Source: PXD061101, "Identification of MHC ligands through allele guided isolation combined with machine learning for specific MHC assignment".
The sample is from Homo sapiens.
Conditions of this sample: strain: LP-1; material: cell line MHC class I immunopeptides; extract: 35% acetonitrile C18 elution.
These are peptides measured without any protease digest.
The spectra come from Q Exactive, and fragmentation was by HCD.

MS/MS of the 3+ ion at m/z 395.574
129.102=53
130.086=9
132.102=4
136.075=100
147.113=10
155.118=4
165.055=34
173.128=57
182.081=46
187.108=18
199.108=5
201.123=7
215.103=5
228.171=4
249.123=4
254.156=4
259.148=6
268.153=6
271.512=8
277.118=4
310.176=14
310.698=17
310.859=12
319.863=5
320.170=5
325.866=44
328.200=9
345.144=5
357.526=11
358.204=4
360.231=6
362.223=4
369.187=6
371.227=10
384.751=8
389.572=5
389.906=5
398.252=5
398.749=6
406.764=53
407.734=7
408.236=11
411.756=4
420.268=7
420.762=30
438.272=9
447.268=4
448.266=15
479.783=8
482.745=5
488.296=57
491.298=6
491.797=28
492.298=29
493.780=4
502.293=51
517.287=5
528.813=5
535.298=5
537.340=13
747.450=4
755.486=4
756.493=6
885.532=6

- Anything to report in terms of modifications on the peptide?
  No modifications to list.

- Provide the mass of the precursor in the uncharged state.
  With 1.00728 as the proton mass, (m/z − 1.00728) × 3 = 1183.700 Da.

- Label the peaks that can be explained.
    147.113 y1+ +K
  310.176 y2+ +Y
  438.272 y3+ +K
  537.340 y4+ +V
  320.170 b2+ +RY
  448.266 b3+ +K
  535.298 b4+ +S
  268.153 b4++
  747.450 b6+ +IV
  129.102 y1-H2O+
  130.086 y1-NH3+
  517.287 b4-H2O+
  259.148 b4-H2O++
  420.268 a3+
  389.572 parent-H2O+++
  136.075 imm. Y
  389.906 parent-H2O+++ isotope

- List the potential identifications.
  RYKSIVKYK
Certainty: 90%

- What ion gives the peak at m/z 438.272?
  The peak at m/z 438.272 is y3+: the last 3 residues (KYK), charge 1+.

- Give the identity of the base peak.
  You are looking at imm. Y at m/z 136.075, which corresponds to the immonium ion of tyrosine.

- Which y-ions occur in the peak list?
  y1, y2, y3 and y4.